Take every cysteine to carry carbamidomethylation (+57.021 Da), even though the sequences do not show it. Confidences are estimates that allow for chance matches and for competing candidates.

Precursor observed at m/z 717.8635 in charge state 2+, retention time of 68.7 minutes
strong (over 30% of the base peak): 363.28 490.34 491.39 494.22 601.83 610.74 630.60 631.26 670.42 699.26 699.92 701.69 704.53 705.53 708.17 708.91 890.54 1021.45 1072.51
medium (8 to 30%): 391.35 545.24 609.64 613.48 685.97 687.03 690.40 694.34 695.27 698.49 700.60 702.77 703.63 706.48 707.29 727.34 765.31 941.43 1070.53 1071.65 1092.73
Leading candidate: ITQAMYGGLMSTR(+6), 99%
PTMs: a heavy SILAC label on R13; Theoretical neutral mass: 1433.7102 Da; Share of listed intensity explained: 34%; Protein match: 4-hydroxy-4-methyl-2-oxoglutarate aldolase (YER010C, P40011); Location: 94-106; Residues the ladder does not order: I1-T2, L9-R13
Fragment matches: 890.54: y_8; 708.17: b_6; 708.91: precursor-H2O^2+; 670.42: y_6; 610.74: y_11^2+; 1021.45: y_9; 727.34: y_7; 545.24: b_5; 1092.73: y_10; 690.40: b_6-H2O; 765.31: b_7; 613.48: y_5

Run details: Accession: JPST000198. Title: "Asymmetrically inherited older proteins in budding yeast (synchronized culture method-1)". The sample material stems from Saccharomyces cerevisiae. Sample conditions: material: daughter cells; treatment: alpha-factor synchronization; time: one cell cycle after G1 release; fraction: fraction 22. Protease used: trypsin. Instrument | LTQ Orbitrap. MS2 resolution: low (0.5 m/z tolerance).